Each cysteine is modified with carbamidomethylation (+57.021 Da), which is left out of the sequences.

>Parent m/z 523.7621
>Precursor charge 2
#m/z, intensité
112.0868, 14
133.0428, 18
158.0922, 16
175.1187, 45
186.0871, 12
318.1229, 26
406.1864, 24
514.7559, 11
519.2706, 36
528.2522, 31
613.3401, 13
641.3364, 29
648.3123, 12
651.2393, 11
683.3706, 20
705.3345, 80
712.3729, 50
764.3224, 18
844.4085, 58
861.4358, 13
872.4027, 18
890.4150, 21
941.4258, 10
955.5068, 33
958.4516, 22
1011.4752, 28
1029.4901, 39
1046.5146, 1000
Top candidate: ANRGEIACR
Estimated probability: 0.99
Runners-up: none
PTMs: only the fixed ones; Molecular formula: C40H71N17O14S; Theoretical neutral mass: 1045.5087 Da; Explained intensity: 89%; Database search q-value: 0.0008; Peptide ends: one end was not made by the enzyme
Peak identities: 112.09 -> immonium R-NH3, 133.04 -> immonium C(cam), 158.09 -> a2, 175.12 -> y1, 186.09 -> b2, 318.12 -> y2-NH3, 406.19 -> y3, 514.76 -> precursor-H2O 2+, 519.27 -> y4, 528.25 -> b5, 613.34 -> a6, 641.34 -> b6, 648.31 -> y5, 705.33 -> y6, 712.37 -> b7, 844.41 -> y7-NH3, 861.44 -> y7, 872.40 -> b8, 958.45 -> y8-NH3, 1046.51 -> precursor

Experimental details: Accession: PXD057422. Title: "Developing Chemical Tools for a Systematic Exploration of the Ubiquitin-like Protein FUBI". The biological source of the sample is Homo sapiens. Experimental condition: strain: HEK293T; material: cell lysate pulldown; extract: neutravidin affinity pulldown. Digestion of the proteins employed trypsin. Instrument for these spectra: Orbitrap Exploris 480. The software merged each recognised isotope cluster into one peak at charge 1.